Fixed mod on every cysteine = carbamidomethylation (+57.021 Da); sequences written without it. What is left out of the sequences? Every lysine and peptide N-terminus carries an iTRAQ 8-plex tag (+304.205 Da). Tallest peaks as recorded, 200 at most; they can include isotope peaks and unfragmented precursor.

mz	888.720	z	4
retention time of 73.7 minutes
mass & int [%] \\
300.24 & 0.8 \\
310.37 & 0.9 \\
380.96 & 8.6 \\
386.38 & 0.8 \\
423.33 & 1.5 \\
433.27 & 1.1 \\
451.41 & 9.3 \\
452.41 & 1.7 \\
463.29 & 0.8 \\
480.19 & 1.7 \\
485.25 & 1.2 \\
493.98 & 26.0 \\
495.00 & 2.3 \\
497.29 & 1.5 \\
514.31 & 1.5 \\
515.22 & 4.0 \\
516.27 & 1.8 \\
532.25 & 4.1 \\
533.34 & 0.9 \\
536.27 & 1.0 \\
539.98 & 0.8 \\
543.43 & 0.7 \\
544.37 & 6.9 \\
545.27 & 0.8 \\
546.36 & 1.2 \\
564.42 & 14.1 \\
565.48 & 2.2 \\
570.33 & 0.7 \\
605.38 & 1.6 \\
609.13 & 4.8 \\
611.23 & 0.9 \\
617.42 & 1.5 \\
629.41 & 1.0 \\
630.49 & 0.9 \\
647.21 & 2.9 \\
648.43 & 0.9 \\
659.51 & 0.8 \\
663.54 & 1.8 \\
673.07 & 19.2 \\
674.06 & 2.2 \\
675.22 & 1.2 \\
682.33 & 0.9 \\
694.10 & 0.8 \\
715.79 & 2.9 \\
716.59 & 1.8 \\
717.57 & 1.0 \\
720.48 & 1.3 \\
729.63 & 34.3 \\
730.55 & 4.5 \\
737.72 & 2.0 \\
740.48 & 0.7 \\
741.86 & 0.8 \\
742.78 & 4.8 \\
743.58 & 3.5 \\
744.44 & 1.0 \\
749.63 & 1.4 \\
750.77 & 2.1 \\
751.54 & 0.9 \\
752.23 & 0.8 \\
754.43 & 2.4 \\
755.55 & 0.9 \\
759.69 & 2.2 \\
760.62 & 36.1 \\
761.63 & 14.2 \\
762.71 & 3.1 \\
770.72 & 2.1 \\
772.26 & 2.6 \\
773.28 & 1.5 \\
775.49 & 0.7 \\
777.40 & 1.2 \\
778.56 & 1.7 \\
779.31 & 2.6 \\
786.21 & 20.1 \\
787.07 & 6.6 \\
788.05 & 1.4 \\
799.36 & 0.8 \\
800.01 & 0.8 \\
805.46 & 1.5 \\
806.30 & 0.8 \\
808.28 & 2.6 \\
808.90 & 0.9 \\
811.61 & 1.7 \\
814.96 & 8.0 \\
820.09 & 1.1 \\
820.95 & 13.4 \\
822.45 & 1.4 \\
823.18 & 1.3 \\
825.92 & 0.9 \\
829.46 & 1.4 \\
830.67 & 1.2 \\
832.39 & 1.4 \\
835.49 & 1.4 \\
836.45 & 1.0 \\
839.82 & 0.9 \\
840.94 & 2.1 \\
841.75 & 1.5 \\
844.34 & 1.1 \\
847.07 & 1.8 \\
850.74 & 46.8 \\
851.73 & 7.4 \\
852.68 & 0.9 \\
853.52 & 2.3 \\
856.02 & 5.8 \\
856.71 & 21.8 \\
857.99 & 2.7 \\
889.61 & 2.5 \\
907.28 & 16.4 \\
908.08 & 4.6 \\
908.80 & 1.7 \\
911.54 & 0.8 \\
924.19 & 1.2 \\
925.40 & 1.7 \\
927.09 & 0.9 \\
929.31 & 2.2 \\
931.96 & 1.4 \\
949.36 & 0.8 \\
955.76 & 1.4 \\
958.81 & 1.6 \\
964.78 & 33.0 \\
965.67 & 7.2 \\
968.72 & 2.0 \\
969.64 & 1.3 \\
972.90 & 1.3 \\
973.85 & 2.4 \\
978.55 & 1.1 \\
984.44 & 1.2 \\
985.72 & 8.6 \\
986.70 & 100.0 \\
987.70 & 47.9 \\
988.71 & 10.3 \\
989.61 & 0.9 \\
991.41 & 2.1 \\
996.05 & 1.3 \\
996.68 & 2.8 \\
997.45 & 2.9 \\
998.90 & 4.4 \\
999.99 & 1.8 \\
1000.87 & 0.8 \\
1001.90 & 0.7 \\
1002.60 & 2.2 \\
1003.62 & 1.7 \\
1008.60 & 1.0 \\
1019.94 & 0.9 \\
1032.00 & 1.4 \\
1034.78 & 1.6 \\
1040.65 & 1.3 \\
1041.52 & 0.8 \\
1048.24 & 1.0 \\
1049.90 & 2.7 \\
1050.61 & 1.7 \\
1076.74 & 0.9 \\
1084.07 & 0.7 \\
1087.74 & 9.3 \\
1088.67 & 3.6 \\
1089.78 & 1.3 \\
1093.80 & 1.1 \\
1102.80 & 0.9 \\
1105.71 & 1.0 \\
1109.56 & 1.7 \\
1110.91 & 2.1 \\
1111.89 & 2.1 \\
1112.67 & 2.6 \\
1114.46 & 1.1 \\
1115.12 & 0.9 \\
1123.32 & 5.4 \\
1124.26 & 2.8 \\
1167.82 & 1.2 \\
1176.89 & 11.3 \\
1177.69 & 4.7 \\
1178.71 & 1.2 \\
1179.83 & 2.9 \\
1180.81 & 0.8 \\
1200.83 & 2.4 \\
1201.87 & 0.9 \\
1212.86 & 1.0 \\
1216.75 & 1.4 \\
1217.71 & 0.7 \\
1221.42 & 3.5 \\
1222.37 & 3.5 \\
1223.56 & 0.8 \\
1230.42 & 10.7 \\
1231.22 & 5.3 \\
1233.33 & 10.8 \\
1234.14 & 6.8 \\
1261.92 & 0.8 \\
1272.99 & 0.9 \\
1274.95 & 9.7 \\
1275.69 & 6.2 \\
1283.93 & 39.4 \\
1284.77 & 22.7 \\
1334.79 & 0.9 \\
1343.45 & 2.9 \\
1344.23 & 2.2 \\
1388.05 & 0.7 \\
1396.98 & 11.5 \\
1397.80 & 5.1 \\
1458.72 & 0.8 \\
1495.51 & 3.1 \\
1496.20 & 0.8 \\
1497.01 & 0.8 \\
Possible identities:
* QHFIQEEQILEIDCTM[Dioxidation]LTPEPVLK 80%
* anything else 20%
Measured neutral mass: 3550.851 Da
Ions assigned:
380.96,y4²⁺
451.41,y1
452.41,y1 M+1
493.98,y6²⁺
564.42,y2
565.48,y2 M+1
673.07,b8²⁺
729.63,b9²⁺
760.62,y4
761.63,y4 M+1
786.21,b10²⁺
850.74,b11²⁺
907.28,b12²⁺
964.78,b13²⁺
968.72,y6-H2O
969.64,y6-H2O M+1
986.70,y6
987.70,y6 M+1
1087.74,y7
1088.67,y7 M+1
1176.89,b16²⁺
1200.83,y8
1201.87,y8 M+1
1233.33,y18²⁺ or b17²⁺
1274.95,b18-H2O²⁺
1283.93,b18²⁺
1396.98,b20²⁺

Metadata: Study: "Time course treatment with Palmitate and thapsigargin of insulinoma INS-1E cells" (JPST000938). In terms of species, the sample is from Rattus rattus. Conditions of this sample: material: INS-1E insulinoma cells; strain: INS-1E. The proteins had been digested by trypsin. Which instrument and fragmentation? LTQ Orbitrap Velos and CID. The fragment scans are low resolution (about ±0.5 m/z).